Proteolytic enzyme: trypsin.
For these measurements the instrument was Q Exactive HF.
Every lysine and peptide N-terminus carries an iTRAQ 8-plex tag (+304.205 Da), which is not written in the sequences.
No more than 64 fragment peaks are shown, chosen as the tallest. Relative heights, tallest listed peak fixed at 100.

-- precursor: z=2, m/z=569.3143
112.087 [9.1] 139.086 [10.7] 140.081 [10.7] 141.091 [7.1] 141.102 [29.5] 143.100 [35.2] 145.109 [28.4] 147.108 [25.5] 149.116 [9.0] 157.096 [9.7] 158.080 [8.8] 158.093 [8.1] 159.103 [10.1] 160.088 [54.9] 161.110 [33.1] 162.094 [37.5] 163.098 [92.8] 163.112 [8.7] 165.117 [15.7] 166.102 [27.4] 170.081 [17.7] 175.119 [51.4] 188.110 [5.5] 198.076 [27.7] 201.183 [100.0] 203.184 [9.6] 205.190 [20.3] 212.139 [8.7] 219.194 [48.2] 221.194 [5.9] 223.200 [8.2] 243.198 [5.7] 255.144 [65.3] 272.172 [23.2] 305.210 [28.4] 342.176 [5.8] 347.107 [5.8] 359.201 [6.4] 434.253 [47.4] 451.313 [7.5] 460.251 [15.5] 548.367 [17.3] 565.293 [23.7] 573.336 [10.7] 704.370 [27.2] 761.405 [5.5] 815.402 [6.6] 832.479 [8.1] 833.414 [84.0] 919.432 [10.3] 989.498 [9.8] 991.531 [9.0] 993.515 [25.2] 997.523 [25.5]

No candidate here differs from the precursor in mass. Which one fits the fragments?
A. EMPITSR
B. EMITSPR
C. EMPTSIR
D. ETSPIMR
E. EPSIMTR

B, sequence EMITSPR. Matched b and y ions per candidate: 5 for A, 8 for B, 5 for C, 4 for D and 3 for E.

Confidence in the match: 99%
Peak identities:
255.14: y2-NH3
175.12: y1
434.25: b1
305.21: tag ion
704.37: y6
565.29: b2
272.17: y2
460.25: y4
573.34: y5
112.09: immonium R-NH3
158.09: y1-NH3
359.20: y3
342.18: y3-NH3
761.41: b4-H2O